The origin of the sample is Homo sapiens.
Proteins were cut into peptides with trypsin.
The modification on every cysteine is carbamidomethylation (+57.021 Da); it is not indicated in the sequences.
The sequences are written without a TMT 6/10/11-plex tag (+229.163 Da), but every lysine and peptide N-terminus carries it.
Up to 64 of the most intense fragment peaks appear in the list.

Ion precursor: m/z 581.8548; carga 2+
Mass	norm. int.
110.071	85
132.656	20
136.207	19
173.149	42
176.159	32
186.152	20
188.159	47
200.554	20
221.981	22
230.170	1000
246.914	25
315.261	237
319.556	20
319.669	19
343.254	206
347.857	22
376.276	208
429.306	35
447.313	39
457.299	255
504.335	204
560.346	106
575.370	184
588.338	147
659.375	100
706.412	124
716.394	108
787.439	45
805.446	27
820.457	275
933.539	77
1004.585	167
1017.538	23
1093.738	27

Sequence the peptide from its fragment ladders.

The precursor at m/z 581.8548 with charge 2+ has a neutral mass of 1161.695 Da.

y-ion ladder, read starting at the C-terminus, from H2O plus a proton (19.018):
y1 376.276: +357.258 = K(+229.16)
y2 447.313: +71.037 = A
y3 504.335: +57.022 = G
y4 575.370: +71.035 = A
y5 706.412: +131.042 = M
y6 820.457: +114.045 = N
From the last y ion to the whole peptide (MH+): 342.25 = L/I with the terminal +229.16

b ions in order from the N-terminus, measured from a proton (1.007):
b1 343.254: +342.247 = L/I with the terminal +229.16
b2 457.299: +114.045 = N
b3 588.338: +131.039 = M
b4 659.375: +71.037 = A
b5 716.394: +57.019 = G
b6 787.439: +71.045 = A
MH+ minus water minus the last b ion: 357.25 = K(+229.16)

The matching peptide is INMAGAK; 1161.695 Da is its calculated mass. The masses do not tell L from I, so that choice is not read from the ladders.

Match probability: 0.98
Interpreted peaks: 230.17 whole tag, 315.26 a1, 343.25 b1, 376.28 y1, 429.31 a2, 447.31 y2, 457.30 b2, 504.34 y3, 560.35 a3, 575.37 y4, 588.34 b3, 659.38 b4, 706.41 y5, 716.39 b5, 787.44 b6, 820.46 y6